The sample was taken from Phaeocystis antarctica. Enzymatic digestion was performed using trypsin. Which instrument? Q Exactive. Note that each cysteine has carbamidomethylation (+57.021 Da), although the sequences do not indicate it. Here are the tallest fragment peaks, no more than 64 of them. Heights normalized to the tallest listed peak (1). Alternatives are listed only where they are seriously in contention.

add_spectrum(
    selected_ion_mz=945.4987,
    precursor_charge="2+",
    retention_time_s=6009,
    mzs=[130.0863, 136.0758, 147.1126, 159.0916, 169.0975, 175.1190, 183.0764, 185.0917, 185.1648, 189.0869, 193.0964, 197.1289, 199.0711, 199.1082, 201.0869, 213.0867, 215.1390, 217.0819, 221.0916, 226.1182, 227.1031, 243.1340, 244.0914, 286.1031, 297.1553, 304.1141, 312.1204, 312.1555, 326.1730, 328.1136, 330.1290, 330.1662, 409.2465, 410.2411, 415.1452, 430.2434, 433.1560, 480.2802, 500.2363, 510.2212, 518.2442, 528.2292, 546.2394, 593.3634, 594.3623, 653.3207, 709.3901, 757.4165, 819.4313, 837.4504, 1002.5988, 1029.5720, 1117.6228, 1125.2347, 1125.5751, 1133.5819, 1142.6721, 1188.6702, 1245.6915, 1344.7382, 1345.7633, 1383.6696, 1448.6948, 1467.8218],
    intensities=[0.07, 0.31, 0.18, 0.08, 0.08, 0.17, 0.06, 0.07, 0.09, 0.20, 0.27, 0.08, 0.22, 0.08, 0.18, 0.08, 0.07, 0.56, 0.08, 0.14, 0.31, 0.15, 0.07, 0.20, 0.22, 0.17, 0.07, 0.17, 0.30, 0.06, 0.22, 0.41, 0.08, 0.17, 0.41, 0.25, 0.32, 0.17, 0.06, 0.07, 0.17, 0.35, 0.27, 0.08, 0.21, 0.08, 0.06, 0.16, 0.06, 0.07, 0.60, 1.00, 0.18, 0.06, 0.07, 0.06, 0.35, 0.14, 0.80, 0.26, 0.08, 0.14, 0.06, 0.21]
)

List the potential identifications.
SESELVGADPAQLLAYVK, probability 99%

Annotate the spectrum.
  130.0863 y1-NH3
  136.0758 imm(Y)
  147.1126 y1
  169.0975 internal-PA
  185.0917 internal-DP-CO
  189.0869 a2
  199.0711 b2-H2O
  213.0867 internal-DP
  215.1390 internal-EL-CO
  217.0819 b2
  243.1340 internal-EL
  244.0914 internal-GAD
  286.1031 b3-H2O
  297.1553 internal-PAQ
  304.1141 b3
  312.1555 internal-SEL-H2O
  330.1662 internal-SEL
  409.2465 y3
  410.2411 internal-PAQL
  415.1452 b4-H2O
  433.1560 b4
  480.2802 y4
  518.2442 a5
  528.2292 b5-H2O
  546.2394 b5
  593.3634 y5
  594.3623 internal-PAQLLA
  837.4504 y16^2
  1002.5988 y9
  1117.6228 y10
  1188.6702 y11
  1245.6915 y12
  1344.7382 y13
Likely interfering peptide: GYSDPEVLPLFLEGPTR/2 at m/z 945.49, with y1 175.1190, b2 221.0916, y4 430.2434, y7 819.4313, y9 1029.5720, y13 1467.8218